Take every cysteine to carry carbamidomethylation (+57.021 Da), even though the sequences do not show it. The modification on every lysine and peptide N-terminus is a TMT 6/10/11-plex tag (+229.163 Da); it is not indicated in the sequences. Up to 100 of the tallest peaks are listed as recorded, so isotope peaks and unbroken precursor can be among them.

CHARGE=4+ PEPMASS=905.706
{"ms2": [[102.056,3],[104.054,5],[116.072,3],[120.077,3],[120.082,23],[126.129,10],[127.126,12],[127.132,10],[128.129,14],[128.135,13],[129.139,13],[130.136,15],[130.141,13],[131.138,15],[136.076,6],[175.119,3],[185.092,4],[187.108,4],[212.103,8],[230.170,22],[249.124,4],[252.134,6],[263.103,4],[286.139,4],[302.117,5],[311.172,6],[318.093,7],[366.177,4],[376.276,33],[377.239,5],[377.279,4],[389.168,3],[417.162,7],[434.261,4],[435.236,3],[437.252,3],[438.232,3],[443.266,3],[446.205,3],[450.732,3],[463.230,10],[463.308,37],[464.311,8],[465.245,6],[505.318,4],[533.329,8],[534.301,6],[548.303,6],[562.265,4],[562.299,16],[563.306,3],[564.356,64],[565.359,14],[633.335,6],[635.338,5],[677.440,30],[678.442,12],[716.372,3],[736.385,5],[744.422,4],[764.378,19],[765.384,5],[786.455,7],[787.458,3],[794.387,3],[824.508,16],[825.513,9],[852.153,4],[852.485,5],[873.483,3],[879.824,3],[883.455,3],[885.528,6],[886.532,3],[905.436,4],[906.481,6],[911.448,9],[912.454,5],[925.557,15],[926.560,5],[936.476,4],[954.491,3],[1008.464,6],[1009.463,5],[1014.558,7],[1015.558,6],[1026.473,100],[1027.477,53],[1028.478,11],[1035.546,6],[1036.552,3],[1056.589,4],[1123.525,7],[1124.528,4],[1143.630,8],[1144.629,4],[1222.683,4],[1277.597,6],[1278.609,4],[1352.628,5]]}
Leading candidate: FGNSEFDPPGPNVATTTVSDDVSMTFITSK
Assignment confidence: 99%
Mods: only the fixed ones | Elemental formula: C154[13C]8H249N35[15N]2O54S | Theoretical neutral mass: 3618.7805 Da | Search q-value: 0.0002 | Source protein: Eukaryotic translation initiation factor 3 subunit G (Eif3g, Q5RK09) | Taxon: Rattus norvegicus | Measured neutral mass: 3618.795 Da
Annotation: 102.056 immonium E, 104.054 immonium M, 120.082 immonium F, 126.129 reporter ion, 127.126 reporter ion, 127.132 reporter ion, 128.129 reporter ion, 128.135 reporter ion, 129.139 reporter ion, 130.136 reporter ion, 130.141 reporter ion, 131.138 reporter ion, 187.108 int VS, 212.103 int PN, 230.170 intact tag, 249.124 int TF, 252.134 int PPG, 263.103 int FD, 311.172 int PNV, 318.093 int SDD, 366.177 int PGPN, 376.276 y(1), 377.239 b(1), 377.279 y(1) isotope, 417.162 int VSDD, 434.261 b(2), 463.230 int PPGPN, 463.308 y(2), 464.311 y(2) isotope, 465.245 int PGPNV, 548.303 b(3), 562.299 int PPGPNV, 563.306 int PPGPNV isotope, 564.356 y(3), 565.359 y(3) isotope, 635.338 b(4), 677.440 y(4), 678.442 y(4) isotope, 736.385 a(5), 764.378 b(5), 765.384 b(5) isotope, 824.508 y(5), 825.513 y(5) isotope, 883.455 a(6), 911.448 b(6), 912.454 b(6) isotope, 925.557 y(6), 926.560 y(6) isotope, 1008.464 b(7)-H2O, 1009.463 b(7)-H2O isotope, 1026.473 b(7), 1027.477 b(7) isotope, 1028.478 b(7) 2nd isotope, 1056.589 y(7), 1123.525 b(8), 1124.528 b(8) isotope, 1143.630 y(8), 1144.629 y(8) isotope, 1277.597 b(10), 1278.609 b(10) isotope

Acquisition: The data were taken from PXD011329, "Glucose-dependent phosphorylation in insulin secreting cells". The sample derives from Rattus norvegicus. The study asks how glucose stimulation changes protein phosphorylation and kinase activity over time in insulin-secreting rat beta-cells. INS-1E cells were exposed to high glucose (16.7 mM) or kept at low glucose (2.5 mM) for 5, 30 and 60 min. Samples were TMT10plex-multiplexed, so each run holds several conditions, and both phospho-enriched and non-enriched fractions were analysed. Recorded for this sample: strain: INS-1E; material: cell lysate; medium: Krebs-Ringer bicarbonate HEPES buffer; extract: TiO2 phosphopeptide-enriched; multiplexed conditions: high glucose 16.7 mM and low glucose 2.5 mM at 5, 30 and 60 min. The enzyme used for digestion was trypsin. Instrument = LTQ Orbitrap Elite.